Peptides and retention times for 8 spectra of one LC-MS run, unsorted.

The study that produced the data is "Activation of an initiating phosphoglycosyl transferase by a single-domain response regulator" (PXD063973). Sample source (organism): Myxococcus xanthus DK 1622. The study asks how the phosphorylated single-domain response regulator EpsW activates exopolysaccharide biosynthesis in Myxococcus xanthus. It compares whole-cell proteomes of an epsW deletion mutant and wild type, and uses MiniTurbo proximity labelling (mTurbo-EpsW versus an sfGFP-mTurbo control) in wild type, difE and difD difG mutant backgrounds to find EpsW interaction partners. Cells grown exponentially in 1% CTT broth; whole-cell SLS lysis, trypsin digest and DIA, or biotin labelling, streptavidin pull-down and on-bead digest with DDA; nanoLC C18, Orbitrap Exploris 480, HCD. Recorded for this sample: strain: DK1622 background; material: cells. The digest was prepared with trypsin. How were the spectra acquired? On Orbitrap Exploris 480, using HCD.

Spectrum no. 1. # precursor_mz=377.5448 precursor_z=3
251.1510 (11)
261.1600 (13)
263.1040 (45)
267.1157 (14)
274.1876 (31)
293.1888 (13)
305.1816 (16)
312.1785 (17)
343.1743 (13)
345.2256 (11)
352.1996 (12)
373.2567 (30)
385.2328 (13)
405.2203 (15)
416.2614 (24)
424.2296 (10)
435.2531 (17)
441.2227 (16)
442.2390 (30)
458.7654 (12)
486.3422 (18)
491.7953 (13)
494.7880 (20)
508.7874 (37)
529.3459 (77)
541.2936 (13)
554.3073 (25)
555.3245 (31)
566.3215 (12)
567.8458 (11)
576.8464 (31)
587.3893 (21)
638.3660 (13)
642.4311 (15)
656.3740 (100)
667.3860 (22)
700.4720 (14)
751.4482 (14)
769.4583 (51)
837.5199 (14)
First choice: VDFLTLHTGK
Est. probability: 99%
Annotation:
- y3, 305.1816
- y4, 442.2390
- y5, 555.3245
- y6, 656.3740
- y7, 769.4583
- y7^2, 385.2328
- y8^2, 458.7654
- y4-18, 424.2296
- y6-18, 638.3660
- y7-18, 751.4482
- int(TLH), 352.1996
RT: 23.0 min

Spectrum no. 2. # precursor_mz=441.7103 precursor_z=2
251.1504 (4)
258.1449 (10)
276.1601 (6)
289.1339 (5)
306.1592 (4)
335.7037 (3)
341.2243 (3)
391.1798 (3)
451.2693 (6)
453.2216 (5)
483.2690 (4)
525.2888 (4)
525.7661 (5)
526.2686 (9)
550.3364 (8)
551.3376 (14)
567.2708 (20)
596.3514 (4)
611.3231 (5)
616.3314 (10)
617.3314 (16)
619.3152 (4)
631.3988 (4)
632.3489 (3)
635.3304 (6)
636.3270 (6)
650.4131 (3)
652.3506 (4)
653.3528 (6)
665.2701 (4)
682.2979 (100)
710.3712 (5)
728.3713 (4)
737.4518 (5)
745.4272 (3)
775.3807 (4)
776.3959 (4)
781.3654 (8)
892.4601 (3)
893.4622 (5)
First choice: TVDNFMR
Est. probability: 99%
Annotation:
- y2, 306.1592
- y4, 567.2708
- y5, 682.2979
- y6, 781.3654
- y2-17, 289.1339
- y5-17, 665.2701
RT: 16.6 min

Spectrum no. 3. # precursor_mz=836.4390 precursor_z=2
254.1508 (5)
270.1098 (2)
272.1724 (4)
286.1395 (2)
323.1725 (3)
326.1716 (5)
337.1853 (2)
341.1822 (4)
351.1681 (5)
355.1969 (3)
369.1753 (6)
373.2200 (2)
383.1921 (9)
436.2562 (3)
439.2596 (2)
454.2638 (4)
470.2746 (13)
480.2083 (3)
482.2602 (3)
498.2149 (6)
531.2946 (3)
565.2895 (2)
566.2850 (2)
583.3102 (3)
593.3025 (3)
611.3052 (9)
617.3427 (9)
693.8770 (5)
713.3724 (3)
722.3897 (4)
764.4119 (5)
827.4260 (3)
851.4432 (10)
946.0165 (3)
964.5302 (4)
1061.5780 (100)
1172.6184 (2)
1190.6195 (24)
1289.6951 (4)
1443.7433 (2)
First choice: LDGPVEPLSFFPTPR
Est. probability: 99%
Annotation:
- y2, 272.1724
- y3, 373.2200
- y4, 470.2746
- y5, 617.3427
- y6, 764.4119
- y7, 851.4432
- y8, 964.5302
- y9, 1061.5780
- y9^2, 531.2946
- y10, 1190.6195
- y11, 1289.6951
- y12^2, 693.8770
- y13^2, 722.3897
- b3, 286.1395
- b4, 383.1921
- b5, 482.2602
- b6, 611.3052
- y10-18, 1172.6184
- y13-18^2, 713.3724
- b6-18, 593.3025
- a4, 355.1969
- a5, 454.2638
- a6, 583.3102
- parent-18^2, 827.4260
- int(GPV), 254.1508
- int(DGP), 270.1098
- int(PVE), 326.1716
- int(DGPV), 369.1753
- int(VEPL), 439.2596
RT: 36.3 min

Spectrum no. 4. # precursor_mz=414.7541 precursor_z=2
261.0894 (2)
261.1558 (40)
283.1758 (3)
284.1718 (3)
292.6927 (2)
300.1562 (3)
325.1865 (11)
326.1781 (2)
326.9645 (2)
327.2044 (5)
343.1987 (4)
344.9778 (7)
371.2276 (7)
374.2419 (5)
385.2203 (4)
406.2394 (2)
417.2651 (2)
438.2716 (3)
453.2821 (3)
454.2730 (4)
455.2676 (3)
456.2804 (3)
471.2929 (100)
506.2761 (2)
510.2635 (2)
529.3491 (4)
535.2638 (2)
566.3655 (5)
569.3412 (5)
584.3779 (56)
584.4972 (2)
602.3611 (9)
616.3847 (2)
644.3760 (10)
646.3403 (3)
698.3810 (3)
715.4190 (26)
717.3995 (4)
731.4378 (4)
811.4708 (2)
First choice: IMIPINK
Est. probability: 99%
Annotation:
- y2, 261.1558
- y3, 374.2419
- y4, 471.2929
- y5, 584.3779
- y5^2, 292.6927
- y6, 715.4190
- b4, 455.2676
- y4-18, 453.2821
- parent-17^2, 406.2394
- int(PIN), 325.1865
- int(IPIN), 438.2716
RT: 22.1 min

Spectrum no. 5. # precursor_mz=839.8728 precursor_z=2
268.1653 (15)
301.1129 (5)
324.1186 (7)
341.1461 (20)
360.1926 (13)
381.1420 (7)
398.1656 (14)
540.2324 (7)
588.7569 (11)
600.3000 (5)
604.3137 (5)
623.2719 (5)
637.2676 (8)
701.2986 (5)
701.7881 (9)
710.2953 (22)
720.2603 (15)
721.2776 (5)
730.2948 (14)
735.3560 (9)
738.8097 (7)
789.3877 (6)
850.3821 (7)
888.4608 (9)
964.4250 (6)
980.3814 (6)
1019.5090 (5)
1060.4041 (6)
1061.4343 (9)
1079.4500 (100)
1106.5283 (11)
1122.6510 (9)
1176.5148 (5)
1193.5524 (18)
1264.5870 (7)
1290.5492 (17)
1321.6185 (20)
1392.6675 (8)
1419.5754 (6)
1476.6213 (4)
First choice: VPYPFMDNDPNEGAI
Est. probability: 85%
Competing matches: PVYPFMDNDPNEGAI (prob. 15%)
Annotation under the best match:
- y6, 600.3000
- b3, 360.1926
- b5, 604.3137
- b6, 735.3560
- b7, 850.3821
- b8, 964.4250
- b9, 1079.4500
- b10, 1176.5148
- b11, 1290.5492
- b13, 1476.6213
- b9-18, 1061.4343
- int(NEG), 301.1129
- int(PNE), 341.1461
- int(PNEG), 398.1656
Probably mixed in: ATLAGASSMVEDAIWR (2+, m/z 839.42): y6 789.3877, y7 888.4608, y9 1106.5283, y12 1321.6185, y13 1392.6675
RT: 32.8 min

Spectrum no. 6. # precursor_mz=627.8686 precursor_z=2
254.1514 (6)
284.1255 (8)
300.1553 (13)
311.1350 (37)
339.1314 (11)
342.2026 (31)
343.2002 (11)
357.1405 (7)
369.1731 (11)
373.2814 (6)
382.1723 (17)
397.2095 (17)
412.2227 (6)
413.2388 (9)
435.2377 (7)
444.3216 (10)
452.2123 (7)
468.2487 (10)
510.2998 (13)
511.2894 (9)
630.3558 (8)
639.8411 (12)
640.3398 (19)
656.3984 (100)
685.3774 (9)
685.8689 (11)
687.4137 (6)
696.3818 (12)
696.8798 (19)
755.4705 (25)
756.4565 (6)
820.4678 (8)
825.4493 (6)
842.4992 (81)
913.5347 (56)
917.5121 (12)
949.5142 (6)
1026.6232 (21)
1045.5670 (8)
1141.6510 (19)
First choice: IDLASVPDALLK
Est. probability: 99%
Annotation:
- y3, 373.2814
- y4, 444.3216
- y6, 656.3984
- y7, 755.4705
- y8, 842.4992
- y9, 913.5347
- y10, 1026.6232
- y11, 1141.6510
- b3, 342.2026
- b4, 413.2388
- b7, 696.3818
- int(PDA), 284.1255
- int(DLA), 300.1553
- int(PDAL), 397.2095
RT: 33.5 min

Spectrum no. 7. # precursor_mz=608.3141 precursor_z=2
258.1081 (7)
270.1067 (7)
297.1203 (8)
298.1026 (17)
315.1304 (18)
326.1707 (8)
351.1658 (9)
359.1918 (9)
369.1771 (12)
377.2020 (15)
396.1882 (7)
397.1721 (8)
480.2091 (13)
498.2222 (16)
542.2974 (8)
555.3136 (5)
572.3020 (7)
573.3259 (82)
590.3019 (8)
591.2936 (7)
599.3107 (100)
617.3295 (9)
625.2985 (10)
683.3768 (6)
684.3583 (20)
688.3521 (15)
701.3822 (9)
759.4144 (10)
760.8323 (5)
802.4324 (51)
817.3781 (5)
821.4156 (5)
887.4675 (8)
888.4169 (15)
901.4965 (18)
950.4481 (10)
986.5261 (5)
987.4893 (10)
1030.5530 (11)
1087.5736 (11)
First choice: QGEVTQPVETK
Est. probability: 99%
Annotation:
- y3, 377.2020
- y5, 573.3259
- y6, 701.3822
- y7, 802.4324
- y8, 901.4965
- y9, 1030.5530
- y10, 1087.5736
- b3, 315.1304
- y3-18, 359.1918
- y5-18, 555.3136
- y6-18, 683.3768
- y6-17, 684.3583
- b3-18, 297.1203
- b3-17, 298.1026
- b4-18, 396.1882
- b4-17, 397.1721
- b5-17, 498.2222
- b6-18, 625.2985
- b8-18, 821.4156
- b9-18, 950.4481
- parent-18^2, 599.3107
- int(PVE), 326.1707
RT: 10.7 min

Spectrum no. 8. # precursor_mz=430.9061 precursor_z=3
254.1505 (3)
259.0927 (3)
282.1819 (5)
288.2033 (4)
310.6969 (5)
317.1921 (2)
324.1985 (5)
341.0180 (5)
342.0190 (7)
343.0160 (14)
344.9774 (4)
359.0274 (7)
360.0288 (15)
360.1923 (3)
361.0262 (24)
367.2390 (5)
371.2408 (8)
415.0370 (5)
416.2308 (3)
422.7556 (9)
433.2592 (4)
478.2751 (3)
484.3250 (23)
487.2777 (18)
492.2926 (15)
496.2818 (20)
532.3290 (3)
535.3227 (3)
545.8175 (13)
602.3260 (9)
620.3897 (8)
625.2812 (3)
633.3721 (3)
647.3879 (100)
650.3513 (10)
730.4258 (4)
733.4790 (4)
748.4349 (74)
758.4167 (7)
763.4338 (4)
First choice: EAVEELKGFLR
Est. probability: 99%
Annotation:
- y2, 288.2033
- y4, 492.2926
- y5, 620.3897
- y5^2, 310.6969
- y6, 733.4790
- y6^2, 367.2390
- y8^2, 496.2818
- y9^2, 545.8175
- y7-18^2, 422.7556
- y8-18^2, 487.2777
RT: 24.7 min